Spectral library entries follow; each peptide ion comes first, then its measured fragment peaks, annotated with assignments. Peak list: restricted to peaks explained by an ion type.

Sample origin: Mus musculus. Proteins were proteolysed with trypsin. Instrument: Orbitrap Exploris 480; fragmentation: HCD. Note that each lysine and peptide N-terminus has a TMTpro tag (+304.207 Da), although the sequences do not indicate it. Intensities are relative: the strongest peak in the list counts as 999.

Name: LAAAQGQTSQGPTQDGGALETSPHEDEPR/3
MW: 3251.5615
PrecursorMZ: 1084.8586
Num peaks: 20
272.170 999 y2
305.213 204 intact tag
401.212 374 y3
418.296 224 b1
489.333 631 b2
516.238 183 y4
560.370 916 b3
631.406 545 b4
645.281 244 y5
759.466 750 b5
816.486 220 b6
879.391 873 y7
944.543 434 b7
966.423 299 y8
1045.592 305 b8
1067.471 440 y9
1196.515 462 y10
1309.603 235 y11
1310.599 302 y11 M+1
1494.679 480 y14
Confidence: very strong, 99%

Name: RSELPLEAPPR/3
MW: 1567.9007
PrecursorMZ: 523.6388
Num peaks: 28
175.118 445 y1
183.148 186 int(LP-CO)
211.143 112 int(LP)
255.144 254 y2-NH3
272.171 97 y2
305.213 104 intact tag
339.197 409 b3^2
340.185 111 int(ELP)
352.196 706 y3-NH3
369.223 387 y3
395.739 155 b4^2
423.233 89 y4-NH3
440.259 999 y4
444.265 161 b5^2
500.806 254 b6^2
531.318 111 b2-NH3
565.327 761 b7^2
569.301 334 y5
600.846 343 b8^2
660.360 503 b3-NH3
677.388 96 b3
682.385 319 y6
773.443 232 b4-NH3
779.437 768 y7
892.521 244 y8
1021.563 93 y9
1108.594 211 y10
1129.649 92 b7
Confidence: very strong, 99%

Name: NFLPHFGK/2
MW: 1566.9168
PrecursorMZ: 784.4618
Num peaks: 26
207.123 51 int(PH-CO)
235.118 289 int(PH)
285.133 19 int(HF)
305.213 111 intact tag
348.202 20 int(LPH)
382.186 45 int(PHF)
391.260 61 a1
396.736 23 y4^2
419.255 506 b1
451.318 107 y1
495.270 31 int(FLPH)
508.339 389 y2
538.328 409 a2
566.323 813 b2
651.412 314 a3
655.406 497 y3
662.381 39 b3-NH3
679.406 801 b3
792.465 264 y4
885.523 71 a5
889.518 999 y5
913.516 191 b5
1002.600 57 y6
1032.593 78 a6
1060.586 65 b6
1149.670 42 y7
Confidence: very strong, 99%

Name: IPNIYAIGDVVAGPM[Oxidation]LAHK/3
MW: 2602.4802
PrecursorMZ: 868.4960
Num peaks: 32
136.075 604 Y immonium
185.128 72 int(AI)
212.102 182 int(PN)
286.138 72 int(IGD)
294.692 69 y2^2
305.213 440 intact tag
325.186 168 int(PNI)
390.302 281 a1
418.297 999 b1
451.318 738 y1
476.797 73 y6-CH4SO^2
505.307 67 y7-CH4SO^2
508.795 94 y6^2
537.306 72 y7^2
537.807 77 y7^2 M+1
559.286 102 int(PNIYA)
588.376 694 y2
629.391 544 b3
659.414 282 y3
714.481 77 a4
742.475 522 b4
772.496 132 y4
905.539 211 b5
952.585 83 y6-CH4SO
976.576 307 b6
1009.608 222 y7-CH4SO
1073.607 86 y7
1080.644 241 y8-CH4SO
1089.656 84 b7
1144.643 109 y8
1261.707 105 b9
1360.773 85 b10
Confidence: very strong, 99%